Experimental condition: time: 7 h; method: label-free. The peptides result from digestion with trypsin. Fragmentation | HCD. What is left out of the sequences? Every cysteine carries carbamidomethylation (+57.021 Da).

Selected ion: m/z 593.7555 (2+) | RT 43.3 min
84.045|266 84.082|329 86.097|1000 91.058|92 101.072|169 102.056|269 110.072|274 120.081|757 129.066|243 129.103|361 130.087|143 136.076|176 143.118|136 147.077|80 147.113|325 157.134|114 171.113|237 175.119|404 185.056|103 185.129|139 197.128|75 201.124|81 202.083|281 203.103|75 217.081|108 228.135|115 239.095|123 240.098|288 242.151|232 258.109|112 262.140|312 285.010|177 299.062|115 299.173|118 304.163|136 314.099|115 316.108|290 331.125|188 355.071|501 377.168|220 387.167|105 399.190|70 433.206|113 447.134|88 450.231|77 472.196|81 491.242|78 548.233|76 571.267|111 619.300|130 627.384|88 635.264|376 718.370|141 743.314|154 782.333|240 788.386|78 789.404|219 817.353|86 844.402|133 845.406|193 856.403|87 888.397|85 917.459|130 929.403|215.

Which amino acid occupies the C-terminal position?
R, arginine.

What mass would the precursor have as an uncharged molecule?
First m/z − 1.00728, then × 2: 1185.496 Da.

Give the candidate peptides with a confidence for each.
- EQFFSDEER [very high, 99%]

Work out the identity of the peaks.
175.119 -> y1, 304.163 -> y2, 433.206 -> y3, 548.233 -> y4, 635.264 -> y5, 782.333 -> y6, 929.403 -> y7, 258.109 -> b2, 240.098 -> b2-H2O, 387.167 -> b3-H2O, 102.056 -> a1, 84.045 -> immonium E-H2O, 101.072 -> immonium Q, 120.081 -> immonium F

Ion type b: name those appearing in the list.
b2.

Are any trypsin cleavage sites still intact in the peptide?
No.

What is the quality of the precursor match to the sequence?
Since the calculated m/z is 593.7542, the error works out to +2.2 ppm.